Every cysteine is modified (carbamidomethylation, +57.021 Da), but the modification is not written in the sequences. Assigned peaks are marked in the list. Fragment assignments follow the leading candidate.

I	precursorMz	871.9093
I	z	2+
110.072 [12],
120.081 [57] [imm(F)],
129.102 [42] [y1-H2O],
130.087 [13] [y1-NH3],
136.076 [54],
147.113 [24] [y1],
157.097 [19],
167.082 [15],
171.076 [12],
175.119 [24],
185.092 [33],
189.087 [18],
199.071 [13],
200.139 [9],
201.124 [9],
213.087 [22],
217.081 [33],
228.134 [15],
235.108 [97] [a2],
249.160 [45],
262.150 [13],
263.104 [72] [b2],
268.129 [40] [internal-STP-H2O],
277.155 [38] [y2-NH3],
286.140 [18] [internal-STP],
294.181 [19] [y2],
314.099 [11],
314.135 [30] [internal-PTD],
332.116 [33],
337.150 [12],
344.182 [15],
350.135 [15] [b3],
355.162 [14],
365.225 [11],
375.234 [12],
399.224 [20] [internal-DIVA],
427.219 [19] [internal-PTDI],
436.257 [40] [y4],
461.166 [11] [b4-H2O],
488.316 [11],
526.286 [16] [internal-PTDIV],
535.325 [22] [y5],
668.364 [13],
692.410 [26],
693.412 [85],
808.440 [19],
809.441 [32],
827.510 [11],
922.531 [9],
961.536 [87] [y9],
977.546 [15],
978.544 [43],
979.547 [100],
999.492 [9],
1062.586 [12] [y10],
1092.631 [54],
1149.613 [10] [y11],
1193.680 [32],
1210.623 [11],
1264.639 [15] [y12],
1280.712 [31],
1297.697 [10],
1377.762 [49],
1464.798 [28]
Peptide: N[+0.9840]FSEDSTPTDIVAAFK - 0.98
Modified residues: deamidation on N1; Monoisotopic mass: 1741.8047 Da; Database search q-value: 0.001

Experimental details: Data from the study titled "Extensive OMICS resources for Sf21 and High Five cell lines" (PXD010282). Organisms in this study: Spodoptera frugiperda and Trichoplusia ni. The sample: strain: Sf21; material: cells; extract: tryptic peptides, high pH reversed-phase prefractionated; method: MaxQuant Andromeda peak list, HCD FTMS. Digestion protease: trypsin. Peaks come from MaxQuant's processed lists, in which most multiply charged fragments are given as 1+.